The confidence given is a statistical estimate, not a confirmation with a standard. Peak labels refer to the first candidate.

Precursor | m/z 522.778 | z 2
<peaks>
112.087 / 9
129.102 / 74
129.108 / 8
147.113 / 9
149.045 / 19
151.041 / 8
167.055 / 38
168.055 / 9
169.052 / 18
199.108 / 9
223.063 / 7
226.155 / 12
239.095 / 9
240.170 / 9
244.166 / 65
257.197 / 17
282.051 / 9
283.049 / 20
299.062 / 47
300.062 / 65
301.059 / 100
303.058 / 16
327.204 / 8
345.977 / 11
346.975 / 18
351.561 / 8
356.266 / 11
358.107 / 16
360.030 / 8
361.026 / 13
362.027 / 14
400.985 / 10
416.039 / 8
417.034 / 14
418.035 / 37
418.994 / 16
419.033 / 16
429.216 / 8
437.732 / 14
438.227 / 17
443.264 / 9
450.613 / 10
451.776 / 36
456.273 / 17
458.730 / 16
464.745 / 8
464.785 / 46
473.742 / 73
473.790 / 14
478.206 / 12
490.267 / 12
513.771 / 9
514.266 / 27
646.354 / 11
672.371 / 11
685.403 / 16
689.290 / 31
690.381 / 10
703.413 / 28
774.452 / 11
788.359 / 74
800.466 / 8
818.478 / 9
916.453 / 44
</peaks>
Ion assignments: 147.11 = y1 +K; 244.17 = y2 +P; 689.29 = y5 +YTT[Phospho]; 788.36 = y6 +V; 916.45 = y7 +K; 458.73 = y7++; 257.20 = b2 +KK; 356.27 = b3 +V; 129.10 = y1-H2O; 226.16 = y2-H2O; 327.20 = y3-H3PO4; 690.38 = y6-H3PO4; 818.48 = y7-H3PO4; 240.17 = b2-NH3; 703.41 = b6-H3PO4; 800.47 = b7-H3PO4; 473.79 = p-H3PO4++; 513.77 = p-H2O++; 514.27 = p-NH3++
Candidate: KKVYTT[Phospho]PK
Certainty: very likely, 85%
Alternative assignments: KKVYT[Phospho]TPK - long shot, 10%
Too few site-determining ions to place the modification firmly.
PTMs: phosphorylation on T6 | Calculated monoisotopic mass: 1043.5416 Da | Matched intensity: 35% | Cleavages seen: 5 of 7 | Precursor neutral mass: 1043.541 Da | Residues the ladder does not order: Y4-T6

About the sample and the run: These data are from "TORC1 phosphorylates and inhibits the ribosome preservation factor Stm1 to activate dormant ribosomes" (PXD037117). The study covers Saccharomyces cerevisiae and Homo sapiens. The sample: extract: phosphopeptides (Fe(III)-IMAC enrichment). MS used: Orbitrap Fusion Lumos.